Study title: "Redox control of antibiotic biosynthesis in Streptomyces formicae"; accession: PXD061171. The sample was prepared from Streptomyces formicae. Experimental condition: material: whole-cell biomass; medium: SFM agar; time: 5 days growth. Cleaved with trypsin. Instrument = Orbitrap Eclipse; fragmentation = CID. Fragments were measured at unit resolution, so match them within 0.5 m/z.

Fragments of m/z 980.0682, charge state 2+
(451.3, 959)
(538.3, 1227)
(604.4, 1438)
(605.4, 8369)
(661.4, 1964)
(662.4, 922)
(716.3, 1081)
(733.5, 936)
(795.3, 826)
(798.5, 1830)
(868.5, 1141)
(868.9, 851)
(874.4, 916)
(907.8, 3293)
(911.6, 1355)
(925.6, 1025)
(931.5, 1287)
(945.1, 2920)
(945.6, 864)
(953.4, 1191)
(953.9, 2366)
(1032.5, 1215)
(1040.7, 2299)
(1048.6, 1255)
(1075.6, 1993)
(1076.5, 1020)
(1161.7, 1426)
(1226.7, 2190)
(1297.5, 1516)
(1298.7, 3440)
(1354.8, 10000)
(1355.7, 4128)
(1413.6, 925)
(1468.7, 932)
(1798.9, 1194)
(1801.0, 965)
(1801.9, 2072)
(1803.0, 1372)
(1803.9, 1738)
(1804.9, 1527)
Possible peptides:
- (tmtpro)-SVIGHLEWQPGK(tmtpro): 0.99
Molecular formula: C78[13C]14H145N19[15N]4O23
Calculated mass: 1958.1235 Da
Precursor error: -0.8 ppm
Intensity explained: 57%
Bonds covered: 9 of 11
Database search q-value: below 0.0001
Neutral mass: 1958.122 Da
Stretches of unproven order: S1-V2, P10-G11
Peak annotations: 1354.8: b9; 605.4: y3; 1355.7: y9; 1298.7: y8; 1040.7: b7; 1226.7: b8; 661.4: b4; 798.5: b5; 604.4: b3; 1161.7: y7; 911.6: b6; 1048.6: y6; 716.3: y4-NH3; 451.3: y1; 733.5: y4; 1468.7: y10; 662.4: b4 13C